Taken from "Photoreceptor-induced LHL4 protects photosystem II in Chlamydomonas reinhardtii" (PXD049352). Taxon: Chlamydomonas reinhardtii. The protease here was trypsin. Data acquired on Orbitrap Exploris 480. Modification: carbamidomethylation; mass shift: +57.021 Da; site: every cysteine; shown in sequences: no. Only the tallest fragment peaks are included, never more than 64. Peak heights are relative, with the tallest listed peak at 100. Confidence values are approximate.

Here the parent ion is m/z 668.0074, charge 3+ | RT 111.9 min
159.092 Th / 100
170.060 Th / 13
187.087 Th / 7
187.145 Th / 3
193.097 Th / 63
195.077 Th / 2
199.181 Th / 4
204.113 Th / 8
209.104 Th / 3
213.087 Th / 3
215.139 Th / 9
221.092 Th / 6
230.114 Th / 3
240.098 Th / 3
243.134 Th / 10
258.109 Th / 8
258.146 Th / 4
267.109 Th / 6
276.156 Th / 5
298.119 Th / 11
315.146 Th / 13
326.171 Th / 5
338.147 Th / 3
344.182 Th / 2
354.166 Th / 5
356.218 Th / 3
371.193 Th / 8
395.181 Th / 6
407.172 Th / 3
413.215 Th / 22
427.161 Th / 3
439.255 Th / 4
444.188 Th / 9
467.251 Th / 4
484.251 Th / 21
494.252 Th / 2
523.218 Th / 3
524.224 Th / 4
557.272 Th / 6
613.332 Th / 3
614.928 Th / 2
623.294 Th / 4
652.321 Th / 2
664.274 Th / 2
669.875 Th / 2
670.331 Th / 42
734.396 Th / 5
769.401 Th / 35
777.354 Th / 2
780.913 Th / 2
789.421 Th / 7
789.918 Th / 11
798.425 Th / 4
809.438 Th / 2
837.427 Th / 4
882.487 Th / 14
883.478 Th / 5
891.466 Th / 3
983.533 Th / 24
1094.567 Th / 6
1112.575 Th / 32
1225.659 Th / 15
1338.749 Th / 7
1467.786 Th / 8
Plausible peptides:
1) GYWQELIETLVWAHEK [confident]
Mods: none
Formula: C95H136N22O26
Calculated monoisotopic mass: 2000.9996 Da
Precursor error: +0.4 ppm
Protein: Photosystem I P700 chlorophyll a apoprotein A2 (psaB, P09144)
Position in protein: 670-685
Organism: Chlamydomonas reinhardtii
Measured neutral mass: 2001.000 Da
Ions assigned:
159.092 Th / 100 imm W
170.060 Th / 13 ?
187.087 Th / 7 ?
187.145 Th / 3 internal TL-CO
193.097 Th / 63 a2
195.077 Th / 2 ?
199.181 Th / 4 ?
204.113 Th / 8 ?
209.104 Th / 3 internal AH
213.087 Th / 3 ?
215.139 Th / 9 internal TL
221.092 Th / 6 b2
230.114 Th / 3 internal QE-CO
240.098 Th / 3 internal QE-H2O
243.134 Th / 10 internal EL
258.109 Th / 8 internal QE
258.146 Th / 4 y2-H2O
267.109 Th / 6 internal HE
276.156 Th / 5 y2
298.119 Th / 11 ?
315.146 Th / 13 internal WQ
326.171 Th / 5 internal IET-H2O
338.147 Th / 3 internal AHE
344.182 Th / 2 internal IET
354.166 Th / 5 ?
356.218 Th / 3 internal ELI
371.193 Th / 8 internal QEL
395.181 Th / 6 internal WAH
407.172 Th / 3 b3
413.215 Th / 22 y3
427.161 Th / 3 ?
439.255 Th / 4 ?
444.188 Th / 9 internal WQE
467.251 Th / 4 ?
484.251 Th / 21 y4
494.252 Th / 2 internal VWAH
523.218 Th / 3 ?
524.224 Th / 4 internal WAHE
557.272 Th / 6 internal WQEL
613.332 Th / 3 y10++
614.928 Th / 2 ?
623.294 Th / 4 ?
652.321 Th / 2 y5-H2O
664.274 Th / 2 b5
669.875 Th / 2 y11++
670.331 Th / 42 y5
734.396 Th / 5 y12++
769.401 Th / 35 y6
777.354 Th / 2 b6
780.913 Th / 2 ?
789.421 Th / 7 y13-H2O++
789.918 Th / 11 y13-NH3++
798.425 Th / 4 y13++
809.438 Th / 2 ?
837.427 Th / 4 ?
882.487 Th / 14 y7
883.478 Th / 5 ?
891.466 Th / 3 y14++
983.533 Th / 24 y8
1094.567 Th / 6 y9-H2O
1112.575 Th / 32 y9
1225.659 Th / 15 y10
1338.749 Th / 7 y11
1467.786 Th / 8 y12